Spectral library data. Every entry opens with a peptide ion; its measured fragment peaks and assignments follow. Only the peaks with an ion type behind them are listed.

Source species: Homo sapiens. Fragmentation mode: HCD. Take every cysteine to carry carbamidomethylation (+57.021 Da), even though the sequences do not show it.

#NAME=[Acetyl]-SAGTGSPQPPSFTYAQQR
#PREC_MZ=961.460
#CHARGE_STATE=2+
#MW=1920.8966
175.119|0.08 "y1"
183.076|0.02 "b2-H2O"
198.124|0.02 "internal PQ-CO"
226.118|0.22 "internal PQ"
258.107|0.06 "b3"
303.175|0.02 "y2"
341.146|0.03 "b4-H2O"
359.155|0.09 "b4"
370.169|0.03 "internal GSPQ"
398.167|0.16 "b5-H2O"
416.174|0.07 "b5"
475.213|0.06 "a6"
485.197|0.15 "b6-H2O"
502.270|0.08 "y4"
503.208|0.11 "b6"
589.292|0.02 "y10-NH3^2+"
597.797|0.80 "y10^2+"
665.335|0.03 "y5"
701.834|0.02 "y12-NH3^2+"
766.381|0.09 "y6"
1097.530|0.11 "y9"
1194.589|1.00 "y10"
1322.637|0.02 "y11"
1419.694|0.33 "y12"
END
Confidence: 90%

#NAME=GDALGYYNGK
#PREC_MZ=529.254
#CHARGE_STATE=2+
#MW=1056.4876
129.103|0.04 "y1-H2O"
136.076|0.15 "imm(Y)"
145.061|0.04 "a2"
147.114|0.03 "y1"
157.134|0.13 "internal AL-CO"
171.114|0.02 "internal LG"
172.072|0.02 "internal NG"
173.056|0.15 "b2"
185.129|0.04 "internal AL"
186.124|0.02 "y2-H2O"
187.072|0.02 "internal DA"
193.098|0.03 "internal GY-CO"
204.135|0.12 "y2"
216.099|0.11 "a3"
221.093|0.03 "internal GY"
226.083|0.06 "b3-H2O"
244.094|0.58 "b3"
278.114|0.05 "internal YN"
301.152|0.07 "y3-NH3"
318.178|0.22 "y3"
329.183|0.07 "a4"
335.135|0.02 "internal YNG"
339.169|0.01 "b4-H2O"
357.178|0.02 "b4"
384.158|0.04 "internal GYY"
407.710|0.02 "y7^2+"
463.231|0.02 "y4-H2O"
464.217|0.09 "y4-NH3"
481.242|0.22 "y4"
498.199|0.02 "internal GYYN"
520.246|0.02 "parent-H2O^2+"
644.307|0.15 "y5"
684.303|0.10 "y6-NH3"
701.328|1.00 "y6"
797.389|0.02 "y7-NH3"
814.413|0.20 "y7"
885.449|0.05 "y8"
END
Confidence: 99%